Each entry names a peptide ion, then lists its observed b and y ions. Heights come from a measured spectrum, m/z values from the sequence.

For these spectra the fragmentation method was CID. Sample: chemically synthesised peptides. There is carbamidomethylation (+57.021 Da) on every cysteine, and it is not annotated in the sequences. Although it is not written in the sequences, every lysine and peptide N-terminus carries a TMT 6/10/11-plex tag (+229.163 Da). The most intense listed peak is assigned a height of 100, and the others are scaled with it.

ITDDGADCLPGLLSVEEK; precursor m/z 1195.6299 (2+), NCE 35
343.254	4	b_1
376.276	25	y_1
444.302	10	b_2
505.318	22	y_2
559.329	68	b_3
634.361	33	y_3
657.398	2	y_10^2
674.356	92	b_4
731.377	10	b_5
733.429	29	y_4
794.926	3	y_12^2
802.414	16	b_6
820.461	51	y_5
830.445	4	y_13^2
916.469	7	y_15^2
917.441	100	b_7
933.545	42	y_6
973.983	2	y_16^2
1024.506	3	y_17^2
1046.630	19	y_7
1077.472	42	b_8
1103.651	15	y_8
1200.704	50	y_9
1287.609	4	b_10
1313.788	22	y_10
1344.630	3	b_11
1457.714	24	b_12
1473.818	88	y_11
1570.798	35	b_13
1588.845	19	y_12
1657.830	9	b_14
1659.882	5	y_13
1716.904	85	y_14
1756.899	6	b_15
1831.931	23	y_15
1885.941	12	b_16
1946.958	5	y_16

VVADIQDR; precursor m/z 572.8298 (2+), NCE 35
175.119	8	y_1
329.239	13	b_1
418.204	1	y_3
428.307	8	b_2
499.344	6	b_3
531.289	96	y_4
614.371	100	b_4
646.315	3	y_5
717.353	7	y_6
727.455	10	b_5
816.421	20	y_7
855.514	7	b_6
970.541	29	b_7

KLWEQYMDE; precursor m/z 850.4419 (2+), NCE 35
508.321	13	b_4^2
557.191	1	y_4
572.350	41	b_5^2
587.428	7	b_1
653.882	52	b_6^2
685.250	1	y_5
700.512	5	b_2
719.402	39	b_7^2
776.915	100	b_8^2
814.292	1	y_6
886.591	6	b_3
1000.372	1	y_7
1015.634	10	b_4
1143.693	6	b_5
1306.756	2	b_6

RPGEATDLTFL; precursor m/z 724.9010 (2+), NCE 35
279.170	4	y_2
370.716	1	b_5^2
386.271	6	b_1
421.240	2	b_6^2
478.754	100	b_7^2
535.296	15	b_8^2
585.819	38	b_9^2
608.329	2	y_5
659.354	38	b_10^2
669.388	5	b_4
740.425	2	b_5
841.473	1	b_6
956.500	12	b_7
1063.531	5	y_10
1069.584	9	b_8
1170.632	12	b_9
1317.700	1	b_10

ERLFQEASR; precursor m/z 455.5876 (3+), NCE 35
131.579	2	y_2^2
175.119	23	y_1
231.619	2	y_4^2
258.161	24	b_2^2
262.151	8	y_2
295.648	2	y_5^2
314.703	6	b_3^2
333.188	47	y_3
359.213	13	b_1
369.182	5	y_6^2
388.237	18	b_4^2
425.725	6	y_7^2
462.231	34	y_4
503.775	29	y_8^2
515.314	2	b_2
516.787	68	b_6^2
552.306	76	b_7^2
590.289	37	y_5
595.822	100	b_8^2
628.398	2	b_3
737.358	15	y_6
775.466	3	b_4
850.442	8	y_7

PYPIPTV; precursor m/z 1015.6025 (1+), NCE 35
316.187	2	y_3
429.271	2	y_4
490.286	28	b_2
526.324	2	y_5
587.339	8	b_3
700.423	100	b_4
797.476	7	b_5
898.524	24	b_6

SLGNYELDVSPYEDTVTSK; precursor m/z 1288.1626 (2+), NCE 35
376.276	3	y_1
430.286	4	b_2
463.308	8	y_2
487.308	4	b_3
564.355	20	y_3
601.351	13	b_4
663.424	5	y_4
764.414	48	b_5
879.498	14	y_6
893.457	35	b_6
1006.541	21	b_7
1008.541	8	y_7
1121.568	100	b_8
1171.604	4	y_8
1220.636	48	b_9
1268.657	35	y_9
1307.668	24	b_10
1355.689	55	y_10
1404.721	1	b_11
1454.758	57	y_11
1567.784	3	b_12
1569.785	23	y_12
1682.869	17	y_13
1696.827	5	b_13
1811.854	25	b_14
1912.901	1	b_15
1974.974	3	y_15